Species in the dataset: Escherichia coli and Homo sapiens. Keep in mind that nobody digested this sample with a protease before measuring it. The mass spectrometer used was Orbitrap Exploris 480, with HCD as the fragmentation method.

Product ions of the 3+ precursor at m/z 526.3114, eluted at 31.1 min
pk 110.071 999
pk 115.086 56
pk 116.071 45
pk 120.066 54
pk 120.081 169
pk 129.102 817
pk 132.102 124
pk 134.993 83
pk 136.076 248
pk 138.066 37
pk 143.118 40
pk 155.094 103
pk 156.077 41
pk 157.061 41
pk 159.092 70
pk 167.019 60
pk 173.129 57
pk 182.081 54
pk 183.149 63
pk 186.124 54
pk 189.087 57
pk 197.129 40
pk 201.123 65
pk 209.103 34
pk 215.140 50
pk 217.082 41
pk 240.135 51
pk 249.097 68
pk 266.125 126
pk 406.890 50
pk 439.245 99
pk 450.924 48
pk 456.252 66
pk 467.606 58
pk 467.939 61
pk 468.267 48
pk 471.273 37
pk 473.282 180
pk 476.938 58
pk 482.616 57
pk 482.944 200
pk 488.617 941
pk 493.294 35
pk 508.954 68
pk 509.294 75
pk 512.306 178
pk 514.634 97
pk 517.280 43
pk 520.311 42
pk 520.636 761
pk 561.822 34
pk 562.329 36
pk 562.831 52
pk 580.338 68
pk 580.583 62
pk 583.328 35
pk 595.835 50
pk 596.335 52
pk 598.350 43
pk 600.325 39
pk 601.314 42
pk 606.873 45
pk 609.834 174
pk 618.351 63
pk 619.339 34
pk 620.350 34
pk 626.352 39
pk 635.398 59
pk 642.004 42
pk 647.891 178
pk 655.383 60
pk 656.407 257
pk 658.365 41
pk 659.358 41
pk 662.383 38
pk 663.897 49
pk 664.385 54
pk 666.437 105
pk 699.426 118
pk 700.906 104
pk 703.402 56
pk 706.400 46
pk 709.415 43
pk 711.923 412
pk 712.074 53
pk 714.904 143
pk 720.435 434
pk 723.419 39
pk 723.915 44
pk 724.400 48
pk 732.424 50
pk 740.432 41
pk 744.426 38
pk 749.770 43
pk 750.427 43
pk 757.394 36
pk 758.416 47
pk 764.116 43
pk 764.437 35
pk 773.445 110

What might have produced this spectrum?
1. HQVARYRPRAPII - very high

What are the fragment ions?
110.071 imm(H); 132.102 y1; 136.076 imm(Y); 249.097 b2-NH3; 266.125 b2; 456.252 b7²⁺; 520.311 precursor-H2O³⁺; 520.636 precursor-NH3³⁺; 562.831 y9-NH3²⁺; 598.350 y10-NH3²⁺; 606.873 y10²⁺; 609.834 b10-NH3²⁺; 618.351 b10²⁺; 647.891 y11-NH3²⁺; 656.407 y11²⁺; 658.365 b11-NH3²⁺; 666.437 y6; 711.923 y12-NH3²⁺; 714.904 b12-NH3²⁺; 720.435 y12²⁺; 723.419 b12²⁺; 723.915 b12²⁺ iso1

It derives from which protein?
Pyruvate kinase PKM (PKM, P14618, Homo sapiens), residues 439 to 451.

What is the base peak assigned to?
The peak at m/z 110.071 is imm(H): the immonium ion of histidine.

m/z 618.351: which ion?
That peak, m/z 618.351, is b10²⁺: the first 10 residues (HQVARYRPRA), charge 2+.